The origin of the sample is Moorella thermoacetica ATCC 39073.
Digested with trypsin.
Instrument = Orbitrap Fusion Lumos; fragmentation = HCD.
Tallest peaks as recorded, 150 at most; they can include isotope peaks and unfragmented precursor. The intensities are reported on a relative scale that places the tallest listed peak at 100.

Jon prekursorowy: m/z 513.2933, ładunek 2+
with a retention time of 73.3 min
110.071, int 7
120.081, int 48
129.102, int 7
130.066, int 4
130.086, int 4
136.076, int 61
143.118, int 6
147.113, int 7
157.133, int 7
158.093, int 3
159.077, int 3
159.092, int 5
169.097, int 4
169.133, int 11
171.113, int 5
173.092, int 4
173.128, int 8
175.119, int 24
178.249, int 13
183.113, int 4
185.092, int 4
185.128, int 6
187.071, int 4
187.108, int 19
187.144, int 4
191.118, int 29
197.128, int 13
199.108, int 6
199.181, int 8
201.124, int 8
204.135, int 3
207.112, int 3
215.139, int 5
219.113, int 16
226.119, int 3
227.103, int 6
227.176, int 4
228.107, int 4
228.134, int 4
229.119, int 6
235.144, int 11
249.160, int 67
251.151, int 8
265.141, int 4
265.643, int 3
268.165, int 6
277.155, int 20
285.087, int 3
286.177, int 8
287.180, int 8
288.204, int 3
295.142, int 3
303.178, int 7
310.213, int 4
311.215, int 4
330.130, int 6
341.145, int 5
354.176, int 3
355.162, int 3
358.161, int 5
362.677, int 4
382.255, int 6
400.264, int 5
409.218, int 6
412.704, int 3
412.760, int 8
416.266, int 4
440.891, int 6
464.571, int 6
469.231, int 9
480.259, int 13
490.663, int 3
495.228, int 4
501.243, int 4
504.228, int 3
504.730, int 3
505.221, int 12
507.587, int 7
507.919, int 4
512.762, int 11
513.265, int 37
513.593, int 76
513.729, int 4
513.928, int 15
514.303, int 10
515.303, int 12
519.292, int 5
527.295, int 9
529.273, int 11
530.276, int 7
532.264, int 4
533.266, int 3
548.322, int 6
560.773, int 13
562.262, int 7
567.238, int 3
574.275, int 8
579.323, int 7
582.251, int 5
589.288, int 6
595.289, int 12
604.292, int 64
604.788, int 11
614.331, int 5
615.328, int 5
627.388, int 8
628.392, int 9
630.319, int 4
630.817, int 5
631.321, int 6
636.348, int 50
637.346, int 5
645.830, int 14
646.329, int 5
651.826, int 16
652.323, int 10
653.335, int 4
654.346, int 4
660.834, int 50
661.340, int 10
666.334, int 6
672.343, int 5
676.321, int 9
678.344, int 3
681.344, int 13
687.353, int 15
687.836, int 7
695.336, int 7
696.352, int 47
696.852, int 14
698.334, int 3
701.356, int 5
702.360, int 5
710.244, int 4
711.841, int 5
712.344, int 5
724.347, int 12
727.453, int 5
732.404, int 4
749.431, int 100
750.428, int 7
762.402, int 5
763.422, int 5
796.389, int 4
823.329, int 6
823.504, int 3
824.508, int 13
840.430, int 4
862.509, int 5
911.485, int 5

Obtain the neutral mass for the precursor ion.
1024.572 Da, calculated as (m/z − 1.00728) × 2.

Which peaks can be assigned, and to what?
[(120.08, "immonium F"), (136.08, "immonium Y"), (158.09, "y1-17"), (175.12, "y1"), (228.13, "int GVA"), (249.16, "a2"), (277.16, "b2"), (409.22, "y3"), (480.26, "y4"), (579.32, "y5"), (636.35, "y6"), (637.35, "y6 isotope"), (732.40, "y7-17"), (749.43, "y7"), (750.43, "y7 isotope"), (862.51, "y8")]

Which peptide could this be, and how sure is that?
YILGVAFSR - 99%

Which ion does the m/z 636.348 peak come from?
m/z 636.348: y6, the last 6 residues (GVAFSR), charge 1+.